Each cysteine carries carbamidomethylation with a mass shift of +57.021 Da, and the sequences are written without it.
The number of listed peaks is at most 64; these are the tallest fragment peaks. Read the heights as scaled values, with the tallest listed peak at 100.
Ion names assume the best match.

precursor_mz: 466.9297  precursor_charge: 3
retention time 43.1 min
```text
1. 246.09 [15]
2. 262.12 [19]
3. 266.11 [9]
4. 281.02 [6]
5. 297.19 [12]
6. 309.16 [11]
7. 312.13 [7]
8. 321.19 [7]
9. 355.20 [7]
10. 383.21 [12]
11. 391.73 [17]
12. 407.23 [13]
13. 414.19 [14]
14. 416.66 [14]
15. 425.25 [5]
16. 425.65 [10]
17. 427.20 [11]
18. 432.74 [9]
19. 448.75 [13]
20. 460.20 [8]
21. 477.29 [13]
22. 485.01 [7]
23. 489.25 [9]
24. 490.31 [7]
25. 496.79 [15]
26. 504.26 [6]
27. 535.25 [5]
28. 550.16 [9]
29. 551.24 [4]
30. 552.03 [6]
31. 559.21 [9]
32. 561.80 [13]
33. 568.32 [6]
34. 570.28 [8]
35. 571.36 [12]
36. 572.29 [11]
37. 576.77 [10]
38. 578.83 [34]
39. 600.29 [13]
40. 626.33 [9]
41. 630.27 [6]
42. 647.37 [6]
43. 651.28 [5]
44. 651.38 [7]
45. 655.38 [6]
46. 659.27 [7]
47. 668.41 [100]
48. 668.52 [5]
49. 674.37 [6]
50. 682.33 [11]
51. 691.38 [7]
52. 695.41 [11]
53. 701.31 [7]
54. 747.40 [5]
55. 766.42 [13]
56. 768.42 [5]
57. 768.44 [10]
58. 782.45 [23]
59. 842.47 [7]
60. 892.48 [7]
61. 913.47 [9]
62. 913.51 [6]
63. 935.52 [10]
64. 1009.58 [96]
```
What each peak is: 571.36 is y5, 668.41 is y6 +P, 782.45 is y7 +N, 391.73 is y7 2+, 1009.58 is y10 +GGL, 578.83 is y11 2+ +F, 355.20 is y3-NH3, 651.38 is y6-NH3, 383.21 is y7-NH3 2+, 935.52 is y9-NH3, 297.19 is internal-PAK, 425.25 is internal-PAKQ
Potential peptides:
* EIFGGLNPAKQPK (0.90)
Modifications: none
Chemical formula: C64H103N17O18
Calculated monoisotopic mass: 1397.7667 Da
Precursor mass error: +0.4 ppm
Bond coverage: 5 of 12
Source protein: GTP cyclohydrolase 1 (folE, A5FHM7)
Residues: 74-86
Precursor neutral mass: 1397.767 Da

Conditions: The sample was sourced from Flavobacterium johnsoniae. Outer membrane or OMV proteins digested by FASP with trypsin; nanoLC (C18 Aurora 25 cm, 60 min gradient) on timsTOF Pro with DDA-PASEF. Experimental condition: medium: CYE medium. Peptides were generated by digestion with trypsin. Measurements were performed with timsTOF Pro as the instrument.